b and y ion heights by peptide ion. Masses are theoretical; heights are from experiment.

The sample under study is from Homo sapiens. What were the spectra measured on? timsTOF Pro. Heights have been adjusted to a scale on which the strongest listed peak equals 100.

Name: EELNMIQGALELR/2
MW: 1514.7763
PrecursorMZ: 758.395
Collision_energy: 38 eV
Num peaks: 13
259.092 36 b2
372.177 40 b3
486.219 18 b4
530.330 37 y4
601.367 18 y5
617.260 17 b5
658.388 72 y6
730.344 25 b6
786.447 100 y7
899.531 22 y8
1030.571 20 y9
1144.614 21 y10
1228.588 24 b11

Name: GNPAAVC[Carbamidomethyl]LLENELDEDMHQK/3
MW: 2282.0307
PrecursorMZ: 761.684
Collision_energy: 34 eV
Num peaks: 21
269.124 32 b3
340.162 36 b4
411.199 27 b5
508.229 44 y8++
543.271 40 y4
658.298 24 y5
694.293 48 y11++
750.835 20 y12++
787.340 33 y6
807.377 38 y13++
887.393 54 y14++
896.466 33 b9
902.367 20 y7
936.927 50 y15++
972.445 26 y16++
1007.964 39 y17++
1015.451 27 y8
1056.490 100 y18++
1144.494 31 y9
1258.537 28 y10
1387.579 16 y11

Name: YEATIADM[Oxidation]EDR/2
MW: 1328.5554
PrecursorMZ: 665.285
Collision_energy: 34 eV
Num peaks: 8
293.113 79 b2
566.224 77 y4
649.319 80 b6
681.251 62 y5
752.288 69 y6
865.372 76 y7
966.420 100 y8
1037.457 56 y9

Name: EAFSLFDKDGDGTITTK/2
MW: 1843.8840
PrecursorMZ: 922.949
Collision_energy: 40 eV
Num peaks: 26
201.087 38 b2
248.160 78 y2
348.155 26 b3
349.208 71 y3
435.187 17 b4
462.292 67 y4
548.271 100 b5
563.340 28 y5
620.361 56 y6
695.340 42 b6
735.388 32 y7
792.410 38 y8
810.367 26 b7
907.437 38 y9
938.462 18 b8
1035.532 18 y10
1053.489 10 b9
1150.559 43 y11
1225.537 27 b11
1282.559 7 b12
1297.627 81 y12
1383.606 24 b13
1410.711 16 y13
1496.690 11 b14
1497.743 17 y14
1597.738 32 b15